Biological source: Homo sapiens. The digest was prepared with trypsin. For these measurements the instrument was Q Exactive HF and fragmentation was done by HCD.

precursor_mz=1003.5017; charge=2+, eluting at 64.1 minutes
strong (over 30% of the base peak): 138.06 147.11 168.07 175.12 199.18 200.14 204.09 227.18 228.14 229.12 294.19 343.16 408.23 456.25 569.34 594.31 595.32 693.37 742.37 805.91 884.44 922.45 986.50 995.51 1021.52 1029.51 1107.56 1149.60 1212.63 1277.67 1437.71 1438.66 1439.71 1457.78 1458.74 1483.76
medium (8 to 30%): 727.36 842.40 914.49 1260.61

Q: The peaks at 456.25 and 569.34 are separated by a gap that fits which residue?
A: Gap of 113.09 observed, consistent with residue mass 113.08 for leucine or isoleucine (L/I).

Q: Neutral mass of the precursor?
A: It comes to 2004.989 Da, via (m/z − 1.00728) × 2.

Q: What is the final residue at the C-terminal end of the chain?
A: The residue is lysine (K).

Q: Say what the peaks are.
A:
y1	147.11
y2	294.19
y3	408.23
y4	594.31
y5	693.37
y7	922.45
y8	1021.52
y9	1149.60
b2	229.12
b4	456.25
b5	569.34
y10-NH3	1260.61
internal DLN	343.16

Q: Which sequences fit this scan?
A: LDLNLC(cam)QQVNDVWNFK, probability 99%